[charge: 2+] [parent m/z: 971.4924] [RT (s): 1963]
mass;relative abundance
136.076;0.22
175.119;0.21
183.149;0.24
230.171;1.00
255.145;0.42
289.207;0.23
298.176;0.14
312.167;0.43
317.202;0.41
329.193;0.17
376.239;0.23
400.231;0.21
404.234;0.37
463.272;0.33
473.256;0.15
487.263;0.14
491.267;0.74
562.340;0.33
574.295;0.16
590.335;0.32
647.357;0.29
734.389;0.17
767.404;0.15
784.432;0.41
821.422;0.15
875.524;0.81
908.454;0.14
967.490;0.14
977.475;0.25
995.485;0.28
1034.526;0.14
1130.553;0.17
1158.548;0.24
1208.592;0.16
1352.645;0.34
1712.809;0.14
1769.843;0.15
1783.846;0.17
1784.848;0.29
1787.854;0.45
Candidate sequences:
1. [TMT6plex]-SSSVGSSSSYPISSAGPR - 0.99
Mass error: +3.1 ppm
Intensity explained: 81%
Source protein: Plectin (Plec, Q9QXS1)
Location: 4391-4408
Protein's organism: Mus musculus
Measured neutral mass: 1940.970 Da
Residues the ladder does not order: P11-I12, G16-P17
Assigned peaks:
* 230.171 = tag ion
* 491.267 = b3
* 312.167 = y3-NH3
* 255.145 = y2-NH3
* 317.202 = b1
* 784.432 = y8
* 404.234 = b2
* 1352.645 = y14
* 463.272 = a3
* 562.340 = a4
* 590.335 = b4
* 647.357 = b5
* 995.485 = b9
* 977.475 = b9-H2O
* 1158.548 = b10
* 289.207 = a1
* 376.239 = a2
* 136.076 = Y immonium
* 400.231 = y4
* 175.119 = y1
* 1130.553 = a10
* 329.193 = y3
* 734.389 = b6
* 574.295 = y6
* 1208.592 = y12
* 767.404 = y8-NH3
* 473.256 = b3-H2O
* 821.422 = b7
* 1034.526 = y10
* 967.490 = a9
* 908.454 = b8
* 487.263 = y5
* 298.176 = internal-PIS

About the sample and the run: Material from Mus musculus was analysed. Sample conditions: run type: fraction series; material: hippocampus; time: 12 months of age; extract: RIPA-insoluble fraction (8 M urea, 2% SDS); tmt mix: wild type and N40K transgenic; fraction: 35. Protease for the digest: trypsin. The mass spectrometer used was Q Exactive HF, with HCD as the fragmentation method.